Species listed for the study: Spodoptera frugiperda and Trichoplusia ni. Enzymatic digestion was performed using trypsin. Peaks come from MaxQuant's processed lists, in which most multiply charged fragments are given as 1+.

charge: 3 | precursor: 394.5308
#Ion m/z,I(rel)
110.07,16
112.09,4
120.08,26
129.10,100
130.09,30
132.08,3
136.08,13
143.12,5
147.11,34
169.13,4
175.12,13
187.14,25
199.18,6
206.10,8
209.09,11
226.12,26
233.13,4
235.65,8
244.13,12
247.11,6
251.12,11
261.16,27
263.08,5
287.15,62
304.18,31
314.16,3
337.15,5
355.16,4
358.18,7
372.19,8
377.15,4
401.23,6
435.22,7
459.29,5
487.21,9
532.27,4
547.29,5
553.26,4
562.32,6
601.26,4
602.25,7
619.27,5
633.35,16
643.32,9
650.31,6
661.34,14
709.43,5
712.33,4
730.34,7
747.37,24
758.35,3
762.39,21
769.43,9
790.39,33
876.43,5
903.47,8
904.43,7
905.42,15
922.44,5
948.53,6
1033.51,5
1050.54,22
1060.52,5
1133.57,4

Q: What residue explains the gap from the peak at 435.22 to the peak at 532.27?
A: A residue mass of 97.05, that of proline (P), matches the observed gap of 97.05.

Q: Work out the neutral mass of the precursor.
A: M = (m/z − 1.00728) × 3 = 1180.571 Da.

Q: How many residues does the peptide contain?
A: The peptide has 9 residues.

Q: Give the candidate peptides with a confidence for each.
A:
  MFRPPYENK: very high

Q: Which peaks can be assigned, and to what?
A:
y1	147.11
y2	261.16
y4	553.26
y5	650.31
y6	747.37
y7	903.47
y8	1050.54
b3	435.22
b4	532.27
y1-H2O	129.10
y1-NH3	130.09
y2-NH3	244.13
y3-H2O	372.19
y6-NH3	730.34
y8-NH3	1033.51
a2	251.12
internal-PPY	358.18
internal-FRP	401.23
internal-PPYEN	601.26
Imm-R-NH3	112.09
Imm-F	120.08
Imm-Y	136.08